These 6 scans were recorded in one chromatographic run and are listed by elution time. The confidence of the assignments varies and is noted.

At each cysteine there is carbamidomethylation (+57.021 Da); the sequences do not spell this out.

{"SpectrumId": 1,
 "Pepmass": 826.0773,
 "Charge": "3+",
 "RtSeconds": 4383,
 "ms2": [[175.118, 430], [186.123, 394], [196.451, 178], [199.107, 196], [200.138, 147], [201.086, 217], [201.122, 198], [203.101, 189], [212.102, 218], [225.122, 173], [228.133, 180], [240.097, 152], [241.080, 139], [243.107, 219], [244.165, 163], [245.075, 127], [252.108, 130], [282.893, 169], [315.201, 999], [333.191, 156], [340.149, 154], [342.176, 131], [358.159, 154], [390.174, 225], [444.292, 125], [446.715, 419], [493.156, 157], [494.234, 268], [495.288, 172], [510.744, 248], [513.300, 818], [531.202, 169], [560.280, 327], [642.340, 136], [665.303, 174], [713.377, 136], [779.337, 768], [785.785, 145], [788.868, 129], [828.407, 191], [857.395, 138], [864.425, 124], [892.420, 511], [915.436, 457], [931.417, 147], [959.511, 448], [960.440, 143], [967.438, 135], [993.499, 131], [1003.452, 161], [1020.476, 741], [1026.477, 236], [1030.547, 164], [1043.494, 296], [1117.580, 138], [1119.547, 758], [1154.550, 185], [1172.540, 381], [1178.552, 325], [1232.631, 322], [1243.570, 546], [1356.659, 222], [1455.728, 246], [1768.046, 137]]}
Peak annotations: none made
First choice: unknown

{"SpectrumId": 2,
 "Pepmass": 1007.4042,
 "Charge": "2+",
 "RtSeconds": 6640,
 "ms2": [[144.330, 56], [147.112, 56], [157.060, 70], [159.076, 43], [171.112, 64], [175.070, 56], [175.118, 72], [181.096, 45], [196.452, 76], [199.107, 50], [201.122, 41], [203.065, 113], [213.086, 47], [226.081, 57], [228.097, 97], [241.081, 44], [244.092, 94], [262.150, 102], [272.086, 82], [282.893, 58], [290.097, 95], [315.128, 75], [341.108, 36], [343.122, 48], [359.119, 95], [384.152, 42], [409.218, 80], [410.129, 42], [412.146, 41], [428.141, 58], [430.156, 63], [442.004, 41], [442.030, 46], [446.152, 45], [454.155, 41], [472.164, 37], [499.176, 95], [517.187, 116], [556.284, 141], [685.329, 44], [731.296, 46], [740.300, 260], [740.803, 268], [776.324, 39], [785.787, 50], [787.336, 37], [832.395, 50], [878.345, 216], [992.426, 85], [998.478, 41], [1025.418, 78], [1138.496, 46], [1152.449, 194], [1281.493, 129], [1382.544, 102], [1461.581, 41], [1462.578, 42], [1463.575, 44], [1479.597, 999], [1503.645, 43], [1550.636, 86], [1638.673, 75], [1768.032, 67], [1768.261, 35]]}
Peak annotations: none made
First choice: not identified

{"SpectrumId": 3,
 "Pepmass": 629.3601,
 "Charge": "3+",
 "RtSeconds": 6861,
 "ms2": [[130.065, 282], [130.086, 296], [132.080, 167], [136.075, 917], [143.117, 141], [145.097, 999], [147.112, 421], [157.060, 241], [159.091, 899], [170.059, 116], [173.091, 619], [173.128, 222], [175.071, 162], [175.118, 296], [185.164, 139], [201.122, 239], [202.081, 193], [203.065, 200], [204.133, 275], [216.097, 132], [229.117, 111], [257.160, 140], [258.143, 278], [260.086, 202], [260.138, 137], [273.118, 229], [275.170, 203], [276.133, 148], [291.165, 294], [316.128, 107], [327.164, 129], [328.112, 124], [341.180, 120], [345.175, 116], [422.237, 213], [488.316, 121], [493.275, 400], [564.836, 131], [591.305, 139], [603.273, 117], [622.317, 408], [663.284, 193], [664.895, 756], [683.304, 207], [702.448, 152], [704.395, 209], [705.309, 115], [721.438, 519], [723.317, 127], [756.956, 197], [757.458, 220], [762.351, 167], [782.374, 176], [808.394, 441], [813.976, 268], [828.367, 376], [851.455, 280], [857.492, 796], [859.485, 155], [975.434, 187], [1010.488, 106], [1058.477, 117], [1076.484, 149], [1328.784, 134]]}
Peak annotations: none made
First choice: none found
Seems to contain ions of: SDGIKPDDFTWEAFQK, 3+, precursor 628.63. Ions: y1 147.112, b2 203.065, b3 260.086, y2 275.170, y3 422.237, y4 493.275, y5 622.317, y6 808.394, b10 1076.484

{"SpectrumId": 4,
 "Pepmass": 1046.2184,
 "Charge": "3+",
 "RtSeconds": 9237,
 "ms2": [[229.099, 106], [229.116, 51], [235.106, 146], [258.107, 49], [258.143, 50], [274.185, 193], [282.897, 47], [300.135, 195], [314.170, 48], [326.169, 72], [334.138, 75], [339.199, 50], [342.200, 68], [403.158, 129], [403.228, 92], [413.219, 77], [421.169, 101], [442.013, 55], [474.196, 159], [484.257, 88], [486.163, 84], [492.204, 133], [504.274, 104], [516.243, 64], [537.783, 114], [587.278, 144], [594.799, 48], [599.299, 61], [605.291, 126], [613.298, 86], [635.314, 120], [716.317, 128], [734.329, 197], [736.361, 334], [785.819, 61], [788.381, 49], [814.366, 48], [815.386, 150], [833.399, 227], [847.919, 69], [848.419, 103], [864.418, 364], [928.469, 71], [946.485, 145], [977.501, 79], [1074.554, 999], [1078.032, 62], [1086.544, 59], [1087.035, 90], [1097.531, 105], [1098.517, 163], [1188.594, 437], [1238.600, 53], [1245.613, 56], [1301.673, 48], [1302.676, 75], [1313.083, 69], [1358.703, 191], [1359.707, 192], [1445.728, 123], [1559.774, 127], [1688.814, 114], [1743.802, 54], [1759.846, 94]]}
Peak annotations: none made
First choice: unknown

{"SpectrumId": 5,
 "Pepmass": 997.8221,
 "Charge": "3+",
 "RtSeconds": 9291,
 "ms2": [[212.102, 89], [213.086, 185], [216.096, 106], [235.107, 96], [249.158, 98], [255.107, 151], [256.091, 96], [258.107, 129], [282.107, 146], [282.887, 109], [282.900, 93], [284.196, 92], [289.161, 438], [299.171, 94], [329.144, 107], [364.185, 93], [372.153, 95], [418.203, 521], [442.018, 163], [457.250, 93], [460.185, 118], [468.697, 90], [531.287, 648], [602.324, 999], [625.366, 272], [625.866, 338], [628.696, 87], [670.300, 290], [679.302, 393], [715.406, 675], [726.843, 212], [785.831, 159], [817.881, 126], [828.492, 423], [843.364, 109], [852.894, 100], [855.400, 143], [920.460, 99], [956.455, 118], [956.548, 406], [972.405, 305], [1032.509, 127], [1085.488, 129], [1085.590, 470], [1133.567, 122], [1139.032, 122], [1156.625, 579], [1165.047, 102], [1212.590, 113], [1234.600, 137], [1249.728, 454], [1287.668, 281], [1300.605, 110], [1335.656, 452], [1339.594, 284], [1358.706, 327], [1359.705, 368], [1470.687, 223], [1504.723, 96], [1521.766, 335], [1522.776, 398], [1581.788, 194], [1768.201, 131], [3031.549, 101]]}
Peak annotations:
  1085.590 y9
  1156.625 y10
  1234.600 y23-H2O 2+
  1287.668 y11
  1300.605 b12
First choice: VVFCSLGVFM(ox)GSALGYMATPLAAYFFR - weak, 60% / none of these - weak, 40%

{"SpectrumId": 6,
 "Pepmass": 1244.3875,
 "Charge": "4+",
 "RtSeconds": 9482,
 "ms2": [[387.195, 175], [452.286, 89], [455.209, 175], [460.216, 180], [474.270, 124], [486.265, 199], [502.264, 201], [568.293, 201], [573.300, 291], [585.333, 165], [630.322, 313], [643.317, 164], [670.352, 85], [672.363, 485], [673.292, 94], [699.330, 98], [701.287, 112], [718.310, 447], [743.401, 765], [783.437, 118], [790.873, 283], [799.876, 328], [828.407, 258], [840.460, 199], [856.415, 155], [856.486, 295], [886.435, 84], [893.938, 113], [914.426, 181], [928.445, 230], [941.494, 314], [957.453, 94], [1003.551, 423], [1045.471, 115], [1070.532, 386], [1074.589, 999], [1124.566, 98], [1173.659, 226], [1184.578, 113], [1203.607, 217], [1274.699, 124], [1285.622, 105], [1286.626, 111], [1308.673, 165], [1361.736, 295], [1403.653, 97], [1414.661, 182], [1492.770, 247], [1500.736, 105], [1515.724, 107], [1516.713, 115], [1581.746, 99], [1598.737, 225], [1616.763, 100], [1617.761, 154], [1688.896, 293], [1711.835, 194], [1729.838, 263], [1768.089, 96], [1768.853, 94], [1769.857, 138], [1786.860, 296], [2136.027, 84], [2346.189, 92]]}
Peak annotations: none made
First choice: none found

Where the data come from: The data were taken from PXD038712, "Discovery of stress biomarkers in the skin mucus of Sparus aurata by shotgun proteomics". In terms of species, the sample is from Sparus aurata. Conditions of this sample: material: skin mucus; treatment: hypoxia. Cleavage enzyme: trypsin. Mass spectrometer used: Q Exactive.